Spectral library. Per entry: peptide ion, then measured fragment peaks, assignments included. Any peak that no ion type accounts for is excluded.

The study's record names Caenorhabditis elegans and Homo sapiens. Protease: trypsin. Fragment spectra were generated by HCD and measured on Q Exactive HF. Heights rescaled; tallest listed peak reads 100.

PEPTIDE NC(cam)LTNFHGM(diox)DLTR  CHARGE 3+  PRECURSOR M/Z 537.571
120.080 25 F immonium
133.043 11 C(cam) immonium
158.092 12 y_1-NH3
175.118 34 y_1
187.144 10 internal-LT-CO
215.138 7 internal-LT
216.097 26 internal-TN
246.127 19 internal-C(cam)L-CO
247.085 9 a_2
257.138 4 internal-FH-CO
258.054 7 b_2-NH3
259.140 5 y_2-NH3
274.121 4 internal-C(cam)L
275.080 30 b_2
276.167 9 y_2
285.133 10 internal-FH
363.167 5 internal-TNF
388.165 5 b_3
389.250 29 y_3
431.193 11 y_7(2+)
504.276 7 y_4
561.752 5 y_9(2+)
612.275 11 y_10(2+)
667.308 7 y_5
724.328 100 y_6
861.387 51 y_7
1008.455 14 y_8
1122.502 5 y_9
ID confidence: 90%